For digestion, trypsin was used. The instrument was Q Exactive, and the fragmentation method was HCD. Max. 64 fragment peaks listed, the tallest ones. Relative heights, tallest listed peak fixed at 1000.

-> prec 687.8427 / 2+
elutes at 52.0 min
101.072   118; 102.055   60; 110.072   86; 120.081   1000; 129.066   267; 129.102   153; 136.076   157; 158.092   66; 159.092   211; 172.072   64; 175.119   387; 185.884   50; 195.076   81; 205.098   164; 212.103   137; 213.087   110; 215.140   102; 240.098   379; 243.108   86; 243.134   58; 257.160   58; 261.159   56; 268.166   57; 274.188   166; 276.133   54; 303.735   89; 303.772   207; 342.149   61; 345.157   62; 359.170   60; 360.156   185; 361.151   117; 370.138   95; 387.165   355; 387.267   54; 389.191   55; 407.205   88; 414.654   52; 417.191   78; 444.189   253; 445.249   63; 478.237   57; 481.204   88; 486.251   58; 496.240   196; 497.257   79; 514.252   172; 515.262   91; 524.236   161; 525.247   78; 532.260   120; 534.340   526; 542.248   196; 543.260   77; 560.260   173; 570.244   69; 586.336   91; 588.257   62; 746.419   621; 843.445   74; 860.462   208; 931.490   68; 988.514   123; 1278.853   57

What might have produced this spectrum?
[-17.0265]-QQFGANPDFIVR (near certain)

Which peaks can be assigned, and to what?
120.081 (Imm-F), 746.419 (y_6), 534.340 (y_4), 175.119 (y_1), 240.098 (b_2), 387.165 (b_3), 129.066 (int(GA)), 444.189 (b_4), 860.462 (y_7), 360.156 (int(PDF)), 274.188 (y_2), 205.098 (int(FG)), 212.103 (a_2), 988.514 (y_9), 101.072 (Imm-Q), 213.087 (int(PD)), 370.138 (b_3-NH3), 243.108 (int(GAN)), 843.445 (y_7-NH3), 931.490 (y_8), 158.092 (y_1-NH3), 359.170 (a_3), 486.251 (y_9-NH3^2+), 257.160 (y_2-NH3), 261.159 (int(FI)), 387.267 (y_3), 276.133 (int(QF))

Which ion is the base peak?
Peak at m/z 120.081, assigned Imm-F: the immonium ion of phenylalanine.

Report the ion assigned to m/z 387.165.
m/z 387.165 is due to b_3, that is, the first 3 residues (QQF), charge 1+.

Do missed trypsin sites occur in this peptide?
No missed cleavages.

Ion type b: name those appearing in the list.
b2, b3 and b4.